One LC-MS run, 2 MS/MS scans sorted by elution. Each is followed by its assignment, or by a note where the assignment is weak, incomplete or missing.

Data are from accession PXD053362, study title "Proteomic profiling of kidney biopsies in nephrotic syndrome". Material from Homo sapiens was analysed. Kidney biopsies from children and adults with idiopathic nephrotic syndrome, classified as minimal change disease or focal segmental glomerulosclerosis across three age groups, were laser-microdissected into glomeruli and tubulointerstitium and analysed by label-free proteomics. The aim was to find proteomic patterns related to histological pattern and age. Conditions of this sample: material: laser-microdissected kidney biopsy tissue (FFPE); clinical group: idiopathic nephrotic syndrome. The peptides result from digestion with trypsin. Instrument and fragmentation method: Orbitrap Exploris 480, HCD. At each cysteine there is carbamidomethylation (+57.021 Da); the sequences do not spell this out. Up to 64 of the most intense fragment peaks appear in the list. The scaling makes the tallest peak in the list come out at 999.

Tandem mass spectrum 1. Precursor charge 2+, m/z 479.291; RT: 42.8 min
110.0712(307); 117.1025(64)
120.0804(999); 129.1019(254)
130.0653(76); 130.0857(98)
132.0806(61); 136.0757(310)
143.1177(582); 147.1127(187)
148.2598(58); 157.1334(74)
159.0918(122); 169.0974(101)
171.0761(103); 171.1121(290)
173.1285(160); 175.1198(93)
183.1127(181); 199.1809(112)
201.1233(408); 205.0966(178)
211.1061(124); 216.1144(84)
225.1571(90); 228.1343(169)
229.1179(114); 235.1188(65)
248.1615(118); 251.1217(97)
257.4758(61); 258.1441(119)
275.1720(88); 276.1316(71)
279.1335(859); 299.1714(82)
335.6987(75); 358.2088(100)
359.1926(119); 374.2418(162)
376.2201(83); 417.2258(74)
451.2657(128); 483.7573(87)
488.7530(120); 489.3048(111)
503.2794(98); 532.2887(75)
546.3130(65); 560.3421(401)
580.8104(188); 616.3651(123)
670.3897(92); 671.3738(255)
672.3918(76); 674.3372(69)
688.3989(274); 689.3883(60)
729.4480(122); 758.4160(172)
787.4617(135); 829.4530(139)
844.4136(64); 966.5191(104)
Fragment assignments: 147.1127: y1 +K; 248.1615: y2 +T; 376.2201: y3 +Q; 489.3048: y4 +L; 560.3421: y5 +A; 688.3989: y6 +Q; 787.4617: y7 +V; 171.1121: b2 +GL; 129.1019: y1-H2O; 130.0857: y1-NH3; 358.2088: y3-H2O; 359.1926: y3-NH3; 670.3897: y6-H2O; 671.3738: y6-NH3; 335.6987: y6-H2O^2; 451.2657: b5-H2O; 143.1177: a2; 299.1714: internal VQA
Proposed sequence: GLVQALQTK
Estimated probability: 0.99
Other candidates: none found
PTMs: none
Formula: C42H76N12O13
Calculated mass: 956.5655 Da
Intensity explained: 32%
Taxon: Homo sapiens

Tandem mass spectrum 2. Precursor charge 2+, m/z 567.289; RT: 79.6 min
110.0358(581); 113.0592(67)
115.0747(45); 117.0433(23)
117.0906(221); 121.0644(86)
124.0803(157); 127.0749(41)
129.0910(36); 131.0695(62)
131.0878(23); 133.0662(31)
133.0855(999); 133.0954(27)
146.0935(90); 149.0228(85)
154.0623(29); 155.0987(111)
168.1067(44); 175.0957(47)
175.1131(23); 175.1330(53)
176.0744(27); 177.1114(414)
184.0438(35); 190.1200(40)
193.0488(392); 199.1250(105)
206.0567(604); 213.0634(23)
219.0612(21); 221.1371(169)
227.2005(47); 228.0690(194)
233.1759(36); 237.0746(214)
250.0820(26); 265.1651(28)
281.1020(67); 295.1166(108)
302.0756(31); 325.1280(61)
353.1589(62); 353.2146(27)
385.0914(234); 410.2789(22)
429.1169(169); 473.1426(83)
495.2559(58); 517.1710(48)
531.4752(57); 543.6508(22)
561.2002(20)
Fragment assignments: none
Proposed sequence: not identified